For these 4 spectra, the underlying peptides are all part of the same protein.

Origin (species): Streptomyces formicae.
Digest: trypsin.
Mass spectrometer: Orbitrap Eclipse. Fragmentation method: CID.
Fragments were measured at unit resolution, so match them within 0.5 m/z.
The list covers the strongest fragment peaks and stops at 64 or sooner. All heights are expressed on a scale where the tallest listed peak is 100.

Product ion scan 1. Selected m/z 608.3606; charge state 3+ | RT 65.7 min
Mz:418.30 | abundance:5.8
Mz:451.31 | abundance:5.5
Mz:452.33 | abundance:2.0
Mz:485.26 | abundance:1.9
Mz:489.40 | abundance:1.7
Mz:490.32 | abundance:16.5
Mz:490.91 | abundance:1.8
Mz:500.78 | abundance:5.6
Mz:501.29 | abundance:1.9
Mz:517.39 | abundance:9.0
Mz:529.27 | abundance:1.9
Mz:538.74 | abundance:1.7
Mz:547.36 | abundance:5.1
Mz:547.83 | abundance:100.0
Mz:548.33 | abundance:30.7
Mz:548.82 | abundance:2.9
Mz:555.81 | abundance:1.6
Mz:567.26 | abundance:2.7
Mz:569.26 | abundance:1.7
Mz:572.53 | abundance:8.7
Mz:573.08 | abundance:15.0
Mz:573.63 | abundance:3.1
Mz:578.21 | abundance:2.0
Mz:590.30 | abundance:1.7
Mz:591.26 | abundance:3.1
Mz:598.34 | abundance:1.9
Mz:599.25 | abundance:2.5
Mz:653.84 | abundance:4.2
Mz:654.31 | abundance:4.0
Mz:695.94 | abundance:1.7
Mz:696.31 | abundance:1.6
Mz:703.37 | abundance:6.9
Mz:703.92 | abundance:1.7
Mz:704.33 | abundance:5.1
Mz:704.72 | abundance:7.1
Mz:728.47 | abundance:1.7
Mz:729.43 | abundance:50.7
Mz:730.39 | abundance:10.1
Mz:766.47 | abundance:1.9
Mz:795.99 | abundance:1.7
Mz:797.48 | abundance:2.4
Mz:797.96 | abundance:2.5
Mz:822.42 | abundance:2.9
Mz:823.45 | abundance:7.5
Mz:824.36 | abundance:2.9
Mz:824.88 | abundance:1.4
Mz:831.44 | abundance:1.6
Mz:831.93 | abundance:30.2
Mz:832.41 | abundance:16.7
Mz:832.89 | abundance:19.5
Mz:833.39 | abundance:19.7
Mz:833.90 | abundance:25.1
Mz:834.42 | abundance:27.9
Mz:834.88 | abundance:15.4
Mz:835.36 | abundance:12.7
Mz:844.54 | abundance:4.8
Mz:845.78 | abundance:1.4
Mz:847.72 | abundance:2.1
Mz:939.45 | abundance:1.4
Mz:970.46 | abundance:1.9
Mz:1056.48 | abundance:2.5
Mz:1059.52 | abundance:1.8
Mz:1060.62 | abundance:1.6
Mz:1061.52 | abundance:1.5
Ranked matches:
  [TMTpro]-LVPDDRGPAFK[TMTpro] (99%)
Assigned peaks: 418.30 b(1), 451.31 y(1), 452.33 y(1) isotope, 490.32 y(6)^2, 500.78 b(6)^2, 517.39 b(2), 547.83 y(7)^2, 653.84 y(9)^2, 703.37 y(10)^2, 729.43 b(4), 730.39 b(4) isotope, 823.45 y(5), 824.36 y(5) isotope, 844.54 b(5)

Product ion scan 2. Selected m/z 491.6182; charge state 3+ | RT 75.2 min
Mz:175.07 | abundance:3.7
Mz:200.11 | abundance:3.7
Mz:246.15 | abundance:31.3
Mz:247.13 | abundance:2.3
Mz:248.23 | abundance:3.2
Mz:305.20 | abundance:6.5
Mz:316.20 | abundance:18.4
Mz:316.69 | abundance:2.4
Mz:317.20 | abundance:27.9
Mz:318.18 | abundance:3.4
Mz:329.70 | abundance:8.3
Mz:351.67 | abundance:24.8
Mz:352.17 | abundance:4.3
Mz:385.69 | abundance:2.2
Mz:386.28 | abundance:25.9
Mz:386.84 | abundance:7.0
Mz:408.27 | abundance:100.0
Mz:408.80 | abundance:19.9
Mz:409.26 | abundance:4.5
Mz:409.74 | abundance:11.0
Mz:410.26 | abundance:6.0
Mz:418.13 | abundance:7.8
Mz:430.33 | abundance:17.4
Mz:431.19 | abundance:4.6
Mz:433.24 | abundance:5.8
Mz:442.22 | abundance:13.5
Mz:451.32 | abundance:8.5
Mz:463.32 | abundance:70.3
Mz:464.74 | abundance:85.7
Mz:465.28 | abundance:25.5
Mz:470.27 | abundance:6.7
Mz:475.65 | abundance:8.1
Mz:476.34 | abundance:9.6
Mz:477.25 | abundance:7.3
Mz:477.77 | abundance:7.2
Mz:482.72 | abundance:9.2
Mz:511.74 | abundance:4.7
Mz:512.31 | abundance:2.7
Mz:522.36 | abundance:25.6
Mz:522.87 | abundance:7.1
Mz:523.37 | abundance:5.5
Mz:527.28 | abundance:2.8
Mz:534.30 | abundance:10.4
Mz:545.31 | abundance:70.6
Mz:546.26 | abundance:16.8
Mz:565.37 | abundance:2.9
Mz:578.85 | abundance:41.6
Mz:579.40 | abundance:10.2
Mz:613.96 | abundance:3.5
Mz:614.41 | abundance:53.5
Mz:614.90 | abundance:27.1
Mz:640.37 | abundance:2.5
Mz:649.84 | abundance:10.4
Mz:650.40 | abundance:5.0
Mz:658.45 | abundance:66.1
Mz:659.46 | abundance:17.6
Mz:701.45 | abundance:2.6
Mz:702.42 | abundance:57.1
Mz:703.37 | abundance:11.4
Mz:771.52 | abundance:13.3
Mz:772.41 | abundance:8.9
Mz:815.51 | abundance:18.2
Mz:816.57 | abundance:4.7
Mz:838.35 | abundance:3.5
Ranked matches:
  [TMTpro]-GGDPALLDLAAR (99%)
Assigned peaks: 175.07 y(1), 246.15 y(2), 317.20 y(3), 329.70 y(6)^2, 386.28 y(7)^2, 408.27 b(6)^2, 430.33 y(4), 431.19 y(4) isotope, 464.74 b(7)^2, 470.27 y(9)^2, 522.36 b(8)^2, 534.30 b(3), 545.31 y(5), 546.26 y(5) isotope, 578.85 b(9)^2, 614.41 b(10)^2, 649.84 b(11)^2, 658.45 y(6), 659.46 y(6) isotope, 702.42 b(5), 703.37 b(5) isotope, 771.52 y(7), 815.51 b(6), 816.57 b(6) isotope

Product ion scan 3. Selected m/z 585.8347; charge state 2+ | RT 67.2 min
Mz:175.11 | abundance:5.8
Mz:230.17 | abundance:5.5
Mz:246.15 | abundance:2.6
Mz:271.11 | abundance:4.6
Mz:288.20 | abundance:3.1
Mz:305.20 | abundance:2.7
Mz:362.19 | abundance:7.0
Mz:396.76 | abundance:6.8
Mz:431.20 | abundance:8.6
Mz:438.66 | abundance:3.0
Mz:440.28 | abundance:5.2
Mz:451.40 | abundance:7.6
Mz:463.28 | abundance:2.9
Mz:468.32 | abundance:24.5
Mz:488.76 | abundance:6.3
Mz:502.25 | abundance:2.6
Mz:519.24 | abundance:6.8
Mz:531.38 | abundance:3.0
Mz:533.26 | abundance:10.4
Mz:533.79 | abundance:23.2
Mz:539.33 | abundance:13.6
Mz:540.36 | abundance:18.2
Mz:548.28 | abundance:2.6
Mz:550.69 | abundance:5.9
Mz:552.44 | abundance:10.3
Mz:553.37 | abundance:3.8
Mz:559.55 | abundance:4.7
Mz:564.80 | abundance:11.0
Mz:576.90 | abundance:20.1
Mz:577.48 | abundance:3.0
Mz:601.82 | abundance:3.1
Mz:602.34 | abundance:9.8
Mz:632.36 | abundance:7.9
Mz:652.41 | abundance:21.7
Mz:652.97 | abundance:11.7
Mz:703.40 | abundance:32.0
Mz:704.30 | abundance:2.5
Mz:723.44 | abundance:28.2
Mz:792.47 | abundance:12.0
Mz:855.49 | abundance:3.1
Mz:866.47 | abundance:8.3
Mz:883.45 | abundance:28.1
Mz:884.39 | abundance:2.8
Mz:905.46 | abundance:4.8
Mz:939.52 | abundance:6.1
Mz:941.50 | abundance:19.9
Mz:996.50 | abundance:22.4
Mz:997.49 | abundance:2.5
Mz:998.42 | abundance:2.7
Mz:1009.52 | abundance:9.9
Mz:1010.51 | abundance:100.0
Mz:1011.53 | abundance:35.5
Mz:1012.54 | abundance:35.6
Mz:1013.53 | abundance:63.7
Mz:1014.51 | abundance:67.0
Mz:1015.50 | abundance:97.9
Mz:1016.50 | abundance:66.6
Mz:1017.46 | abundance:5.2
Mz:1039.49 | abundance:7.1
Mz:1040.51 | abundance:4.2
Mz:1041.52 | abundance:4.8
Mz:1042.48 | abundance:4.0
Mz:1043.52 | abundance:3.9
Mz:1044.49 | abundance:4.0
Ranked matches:
  [TMTpro]-YALAC[Carbamidomethyl]LR (99%)
Assigned peaks: 175.11 y(1), 271.11 y(2)-NH3, 288.20 y(2), 431.20 y(3)-NH3, 440.28 a(1), 468.32 b(1), 502.25 y(4)-NH3, 519.24 y(4), 539.33 b(2), 576.90 precursor-H2O^2, 632.36 y(5), 652.41 b(3), 703.40 y(6), 704.30 y(6) isotope, 723.44 b(4), 855.49 a(5), 883.45 b(5), 884.39 b(5) isotope, 996.50 b(6), 997.49 b(6) isotope

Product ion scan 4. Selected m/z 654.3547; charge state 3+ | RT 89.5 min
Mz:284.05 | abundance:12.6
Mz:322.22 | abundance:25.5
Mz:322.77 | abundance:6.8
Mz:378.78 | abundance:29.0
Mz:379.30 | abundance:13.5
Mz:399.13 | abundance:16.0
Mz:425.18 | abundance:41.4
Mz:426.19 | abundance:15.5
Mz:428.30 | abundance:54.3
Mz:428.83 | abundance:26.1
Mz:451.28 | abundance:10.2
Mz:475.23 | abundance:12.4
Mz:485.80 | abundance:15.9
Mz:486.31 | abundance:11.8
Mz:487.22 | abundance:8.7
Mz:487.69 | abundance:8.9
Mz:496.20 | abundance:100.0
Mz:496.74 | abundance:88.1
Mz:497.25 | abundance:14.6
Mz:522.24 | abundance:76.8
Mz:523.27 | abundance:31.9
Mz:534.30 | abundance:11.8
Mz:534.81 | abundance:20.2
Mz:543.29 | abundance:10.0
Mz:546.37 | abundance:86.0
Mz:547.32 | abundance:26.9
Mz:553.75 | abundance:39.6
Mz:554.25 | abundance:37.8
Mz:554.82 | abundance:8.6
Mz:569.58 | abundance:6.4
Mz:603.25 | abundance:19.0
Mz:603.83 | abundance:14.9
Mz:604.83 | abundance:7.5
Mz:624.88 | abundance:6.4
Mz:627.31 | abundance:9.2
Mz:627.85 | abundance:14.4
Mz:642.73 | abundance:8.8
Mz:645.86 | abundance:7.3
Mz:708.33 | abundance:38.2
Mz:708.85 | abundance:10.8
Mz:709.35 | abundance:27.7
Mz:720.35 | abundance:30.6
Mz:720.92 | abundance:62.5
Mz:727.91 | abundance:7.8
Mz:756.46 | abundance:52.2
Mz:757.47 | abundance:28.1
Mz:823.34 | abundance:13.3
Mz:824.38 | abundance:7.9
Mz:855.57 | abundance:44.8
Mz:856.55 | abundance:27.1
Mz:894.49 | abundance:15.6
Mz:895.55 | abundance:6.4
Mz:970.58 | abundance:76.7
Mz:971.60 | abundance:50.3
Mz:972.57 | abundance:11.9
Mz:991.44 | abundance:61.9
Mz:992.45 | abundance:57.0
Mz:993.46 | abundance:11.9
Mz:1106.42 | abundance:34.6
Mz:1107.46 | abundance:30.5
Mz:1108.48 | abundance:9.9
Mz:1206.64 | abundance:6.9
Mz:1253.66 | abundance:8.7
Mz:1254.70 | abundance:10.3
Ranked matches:
  [TMTpro]-VAAPLVDPADWPYSR (99%)
Assigned peaks: 322.22 b(4)^2, 425.18 y(3), 426.19 y(3) isotope, 475.23 b(2), 485.80 b(7)^2, 496.20 y(8)^2, 522.24 y(4), 523.27 y(4) isotope, 534.81 b(8)^2, 546.37 b(3), 547.32 b(3) isotope, 553.75 y(9)^2, 603.25 y(10)^2, 627.85 b(10)^2, 708.33 y(5), 708.85 y(12)^2, 720.35 b(11)^2, 756.46 b(5), 757.47 b(5) isotope, 823.34 y(6), 824.38 y(6) isotope, 855.57 b(6), 856.55 b(6) isotope, 970.58 b(7), 971.60 b(7) isotope, 991.44 y(8), 1106.42 y(9), 1107.46 y(9) isotope, 1253.66 b(10)

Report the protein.
non-specific serine/threonine protein kinase (KY5_2389c, A0A291Q7F2).

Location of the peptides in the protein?
LVPDDRGPAFK (198-208), YALACLR (428-434), VAAPLVDPADWPYSR (528-542), GGDPALLDLAAR (728-739).

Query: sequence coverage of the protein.
covered=45; length=910 residues; coverage=5%